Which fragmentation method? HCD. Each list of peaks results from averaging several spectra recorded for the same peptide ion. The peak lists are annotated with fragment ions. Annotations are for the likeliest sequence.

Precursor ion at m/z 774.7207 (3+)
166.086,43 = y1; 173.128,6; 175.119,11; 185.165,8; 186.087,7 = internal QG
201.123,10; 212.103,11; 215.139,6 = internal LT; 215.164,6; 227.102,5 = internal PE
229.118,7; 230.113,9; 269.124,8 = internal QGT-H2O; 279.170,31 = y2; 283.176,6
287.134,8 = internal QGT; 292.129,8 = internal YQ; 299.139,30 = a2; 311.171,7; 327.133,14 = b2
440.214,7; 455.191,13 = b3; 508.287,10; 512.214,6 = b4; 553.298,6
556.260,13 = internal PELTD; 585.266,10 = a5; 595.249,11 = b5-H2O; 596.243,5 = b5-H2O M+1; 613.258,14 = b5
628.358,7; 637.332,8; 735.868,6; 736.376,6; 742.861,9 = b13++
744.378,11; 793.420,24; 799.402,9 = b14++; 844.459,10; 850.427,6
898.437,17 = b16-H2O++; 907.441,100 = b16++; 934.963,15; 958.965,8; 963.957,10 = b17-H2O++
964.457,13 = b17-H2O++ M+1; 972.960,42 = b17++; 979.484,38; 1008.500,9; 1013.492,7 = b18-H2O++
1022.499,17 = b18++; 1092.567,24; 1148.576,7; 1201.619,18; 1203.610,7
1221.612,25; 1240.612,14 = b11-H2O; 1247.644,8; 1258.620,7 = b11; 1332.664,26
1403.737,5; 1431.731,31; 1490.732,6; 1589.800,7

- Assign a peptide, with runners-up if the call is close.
  YYQGTPSPVKHPELTDMVIF (confidence 99%)

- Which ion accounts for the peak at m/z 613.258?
  That peak, m/z 613.258, is b5: the first 5 residues (YYQGT), charge 1+.

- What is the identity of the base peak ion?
  What appears at m/z 907.441 is b16++, namely the first 16 residues (YYQGTPSPVKHPELTD), charge 2+.

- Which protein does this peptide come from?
  Isocitrate dehydrogenase [NADP] (icd, P08200), residues 133 to 152.

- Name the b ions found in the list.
  b2, b3, b4, b5, b11, b13, b14, b16, b17 and b18.